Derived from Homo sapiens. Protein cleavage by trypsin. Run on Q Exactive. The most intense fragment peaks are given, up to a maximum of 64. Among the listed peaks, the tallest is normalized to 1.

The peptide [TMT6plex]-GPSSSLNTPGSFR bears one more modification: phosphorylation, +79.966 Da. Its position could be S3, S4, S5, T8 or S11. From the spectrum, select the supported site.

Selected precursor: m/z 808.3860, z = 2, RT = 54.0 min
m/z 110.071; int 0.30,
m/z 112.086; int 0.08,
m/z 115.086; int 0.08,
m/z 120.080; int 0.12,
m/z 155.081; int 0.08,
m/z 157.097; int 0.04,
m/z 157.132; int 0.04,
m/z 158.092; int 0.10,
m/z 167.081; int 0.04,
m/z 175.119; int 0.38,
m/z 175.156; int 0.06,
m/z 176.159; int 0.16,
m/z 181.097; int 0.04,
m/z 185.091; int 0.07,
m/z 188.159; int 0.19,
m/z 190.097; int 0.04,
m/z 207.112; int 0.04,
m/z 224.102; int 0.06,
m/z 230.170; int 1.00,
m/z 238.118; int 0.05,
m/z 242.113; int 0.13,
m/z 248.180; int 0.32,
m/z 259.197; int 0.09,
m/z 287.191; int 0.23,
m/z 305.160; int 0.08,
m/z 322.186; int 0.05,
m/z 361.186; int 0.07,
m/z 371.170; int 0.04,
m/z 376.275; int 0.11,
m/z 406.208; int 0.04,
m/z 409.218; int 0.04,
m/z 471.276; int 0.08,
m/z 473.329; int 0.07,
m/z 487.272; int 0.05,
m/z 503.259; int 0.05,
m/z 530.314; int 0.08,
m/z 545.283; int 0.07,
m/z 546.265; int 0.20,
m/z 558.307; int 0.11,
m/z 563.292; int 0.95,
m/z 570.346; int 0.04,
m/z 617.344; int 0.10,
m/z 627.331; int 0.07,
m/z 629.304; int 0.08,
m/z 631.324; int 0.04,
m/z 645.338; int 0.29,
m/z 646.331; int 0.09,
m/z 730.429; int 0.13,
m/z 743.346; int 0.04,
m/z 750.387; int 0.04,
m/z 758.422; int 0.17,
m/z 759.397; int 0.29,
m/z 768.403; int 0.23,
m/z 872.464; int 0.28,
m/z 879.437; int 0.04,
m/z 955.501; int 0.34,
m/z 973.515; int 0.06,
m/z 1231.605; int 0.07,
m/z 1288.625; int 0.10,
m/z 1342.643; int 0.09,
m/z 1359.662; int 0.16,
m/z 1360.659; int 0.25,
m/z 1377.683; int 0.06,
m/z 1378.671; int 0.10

ion(s): b5 at 645.338, b6 at 758.422 and b7 at 872.464 | fits: T8 | does not fit: S5. For y3 at 409.218 and y5 at 563.292, T8 gives a match and placement on S11 gives none. Take b5 at 645.338, b6 at 758.422 and b7 at 872.464: this evidence fits T8 and not S4. It is on T8, making the peptide [TMT6plex]-GPSSSLNT[Phospho]PGSFR.

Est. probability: 0.99
Matched peaks: 112.09 is immonium R-NH3, 120.08 is immonium F, 155.08 is internal PG, 157.10 is internal PS-CO, 158.09 is y1-NH3, 167.08 is internal PS-H2O, 175.12 is y1, 185.09 is internal PS, 224.10 is internal PGS-H2O, 230.17 is intact tag, 242.11 is internal PGS, 259.20 is a1, 287.19 is b1, 305.16 is y2-NH3, 322.19 is y2, 409.22 is y3, 471.28 is b3, 530.31 is a4, 545.28 is y5-H2O, 546.27 is y5-NH3, 558.31 is b4, 563.29 is y5, 617.34 is a5, 627.33 is b5-H2O, 645.34 is b5, 646.33 is y6-H3PO4, 730.43 is a6, 758.42 is b6, 759.40 is p-H3PO4^2+, 872.46 is b7, 955.50 is b8-H3PO4, 1231.61 is y12-H3PO4